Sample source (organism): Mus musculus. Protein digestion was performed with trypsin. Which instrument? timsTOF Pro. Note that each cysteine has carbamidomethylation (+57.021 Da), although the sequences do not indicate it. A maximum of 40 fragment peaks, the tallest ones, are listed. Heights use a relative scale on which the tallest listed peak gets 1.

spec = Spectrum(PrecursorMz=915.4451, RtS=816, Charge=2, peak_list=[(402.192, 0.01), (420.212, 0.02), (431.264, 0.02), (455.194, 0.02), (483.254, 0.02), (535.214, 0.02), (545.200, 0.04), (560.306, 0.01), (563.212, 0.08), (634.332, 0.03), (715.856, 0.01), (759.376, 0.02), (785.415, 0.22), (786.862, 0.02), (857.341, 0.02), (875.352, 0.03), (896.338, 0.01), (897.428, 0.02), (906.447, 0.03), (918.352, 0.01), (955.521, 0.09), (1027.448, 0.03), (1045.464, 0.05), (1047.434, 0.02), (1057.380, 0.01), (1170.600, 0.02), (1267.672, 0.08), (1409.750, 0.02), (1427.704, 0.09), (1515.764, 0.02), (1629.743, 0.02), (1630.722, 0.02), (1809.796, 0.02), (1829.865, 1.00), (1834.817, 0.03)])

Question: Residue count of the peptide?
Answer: Residues: 17.

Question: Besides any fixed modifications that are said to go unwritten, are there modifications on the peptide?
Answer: Negative.

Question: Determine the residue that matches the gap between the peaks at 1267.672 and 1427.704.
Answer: Gap 160.032: cysteine (C) with carbamidomethylation, residue mass 160.031.

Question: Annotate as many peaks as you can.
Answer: y4 (431.264), y5 (560.306), y7 (785.415), y9 (955.521), y11 (1170.600), y12 (1267.672), y12 2+ (634.332), y13 (1427.704), y15 (1629.743), b5 (563.212), b8 (875.352), b10 (1045.464), b5-H2O (545.200), b8-H2O (857.341), b10-H2O (1027.448), a5 (535.214), prec-H2O 2+ (906.447), prec (1829.865), internal-PSQGL (483.254)

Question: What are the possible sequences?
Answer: {"SLDSCPSQGLPQEGQVK": 0.99}